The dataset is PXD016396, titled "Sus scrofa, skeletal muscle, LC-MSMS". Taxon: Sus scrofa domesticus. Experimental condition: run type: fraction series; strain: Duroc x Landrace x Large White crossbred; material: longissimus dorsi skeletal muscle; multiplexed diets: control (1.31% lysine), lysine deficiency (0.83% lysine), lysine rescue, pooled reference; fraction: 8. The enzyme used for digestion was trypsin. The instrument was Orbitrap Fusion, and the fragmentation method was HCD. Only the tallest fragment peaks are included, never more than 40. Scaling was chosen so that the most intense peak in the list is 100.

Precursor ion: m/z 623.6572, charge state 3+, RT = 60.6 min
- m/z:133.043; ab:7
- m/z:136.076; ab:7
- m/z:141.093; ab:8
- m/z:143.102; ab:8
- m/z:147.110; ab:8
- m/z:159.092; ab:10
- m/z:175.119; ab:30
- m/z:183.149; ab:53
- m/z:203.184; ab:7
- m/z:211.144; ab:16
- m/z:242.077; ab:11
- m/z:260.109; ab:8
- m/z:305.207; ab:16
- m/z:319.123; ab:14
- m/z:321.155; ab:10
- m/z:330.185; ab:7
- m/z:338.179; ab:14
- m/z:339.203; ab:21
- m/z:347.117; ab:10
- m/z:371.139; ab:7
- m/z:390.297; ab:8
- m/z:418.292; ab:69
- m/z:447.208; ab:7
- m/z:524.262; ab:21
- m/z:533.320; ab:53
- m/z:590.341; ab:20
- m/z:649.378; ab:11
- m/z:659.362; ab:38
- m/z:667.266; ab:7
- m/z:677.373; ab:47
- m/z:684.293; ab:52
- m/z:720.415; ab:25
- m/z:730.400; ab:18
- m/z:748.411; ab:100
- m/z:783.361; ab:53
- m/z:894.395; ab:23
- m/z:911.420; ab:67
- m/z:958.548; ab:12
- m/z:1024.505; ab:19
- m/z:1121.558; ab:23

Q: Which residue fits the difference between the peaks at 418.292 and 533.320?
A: Measured gap 115.028 versus residue mass 115.027: a match to asparagine (N) with deamidation.

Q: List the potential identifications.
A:
1. (itraq8)-LN(deam)GSAPIQVC(cam)WYR - 99%

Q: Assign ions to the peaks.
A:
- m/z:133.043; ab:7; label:Imm-C(cam)
- m/z:136.076; ab:7; label:Imm-Y
- m/z:141.093; ab:8; label:unknown
- m/z:143.102; ab:8; label:unknown
- m/z:147.110; ab:8; label:unknown
- m/z:159.092; ab:10; label:Imm-W
- m/z:175.119; ab:30; label:y1+
- m/z:183.149; ab:53; label:int PI-CO
- m/z:203.184; ab:7; label:unknown
- m/z:211.144; ab:16; label:int PI
- m/z:242.077; ab:11; label:unknown
- m/z:260.109; ab:8; label:unknown
- m/z:305.207; ab:16; label:unknown
- m/z:319.123; ab:14; label:int C(cam)W-CO
- m/z:321.155; ab:10; label:y2-NH3+
- m/z:330.185; ab:7; label:unknown
- m/z:338.179; ab:14; label:y2+
- m/z:339.203; ab:21; label:int PIQ
- m/z:347.117; ab:10; label:int C(cam)W
- m/z:371.139; ab:7; label:unknown
- m/z:390.297; ab:8; label:a1+
- m/z:418.292; ab:69; label:b1+
- m/z:447.208; ab:7; label:unknown
- m/z:524.262; ab:21; label:y3+
- m/z:533.320; ab:53; label:b2+
- m/z:590.341; ab:20; label:b3+
- m/z:649.378; ab:11; label:a4+
- m/z:659.362; ab:38; label:b4-H2O+
- m/z:667.266; ab:7; label:y4-NH3+
- m/z:677.373; ab:47; label:b4+
- m/z:684.293; ab:52; label:y4+
- m/z:720.415; ab:25; label:a5+
- m/z:730.400; ab:18; label:b5-H2O+
- m/z:748.411; ab:100; label:b5+
- m/z:783.361; ab:53; label:y5+
- m/z:894.395; ab:23; label:y6-NH3+
- m/z:911.420; ab:67; label:y6+
- m/z:958.548; ab:12; label:b7+
- m/z:1024.505; ab:19; label:y7+
- m/z:1121.558; ab:23; label:y8+

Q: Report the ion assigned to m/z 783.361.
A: It is y5+ at m/z 783.361: the last 5 residues (VCWYR), charge 1+.

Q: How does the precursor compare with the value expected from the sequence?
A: The mass error is -3.2 ppm, as the calculated m/z is 623.6592.

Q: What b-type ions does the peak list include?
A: b1, b2, b3, b4, b5 and b7.

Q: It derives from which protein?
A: Titin (A0A480SN35), residues 1665 to 1677 (other genes whose proteins hold it: 4).